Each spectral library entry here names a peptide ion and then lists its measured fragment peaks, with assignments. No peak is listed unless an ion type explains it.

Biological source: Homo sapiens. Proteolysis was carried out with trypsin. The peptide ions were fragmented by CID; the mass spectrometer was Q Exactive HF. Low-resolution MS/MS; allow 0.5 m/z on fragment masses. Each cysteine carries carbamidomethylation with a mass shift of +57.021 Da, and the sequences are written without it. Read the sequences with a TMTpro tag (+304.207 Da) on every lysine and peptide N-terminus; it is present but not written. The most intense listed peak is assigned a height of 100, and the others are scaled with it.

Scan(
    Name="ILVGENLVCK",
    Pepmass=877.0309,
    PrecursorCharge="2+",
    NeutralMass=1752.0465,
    mass_to_charge=np.array([390.4, 418.3, 451.3, 531.4, 534.3, 611.3, 612.2, 630.5, 631.4, 710.4, 816.5, 823.5, 868.3, 930.5, 937.5, 1043.7, 1044.6, 1066.7, 1123.6, 1124.6, 1142.7, 1143.7, 1222.7, 1223.6, 1302.8, 1335.8, 1336.8]),
    rel_int=np.array([18, 49, 31, 61, 8, 55, 8, 65, 9, 27, 23, 18, 62, 17, 25, 40, 11, 12, 100, 18, 51, 13, 36, 12, 16, 52, 16]),
    assignment=["a1", "b1", "y1", "b2", "y6^2+", "y2", "y2 isotope", "b3", "b3 isotope", "y3", "b5", "y4", "prec-H2O^2+", "b6", "y5", "b7", "b7 isotope", "y6", "y7", "y7 isotope", "b8", "b8 isotope", "y8", "y8 isotope", "b9", "y9", "y9 isotope"]
)
Confidence: 99%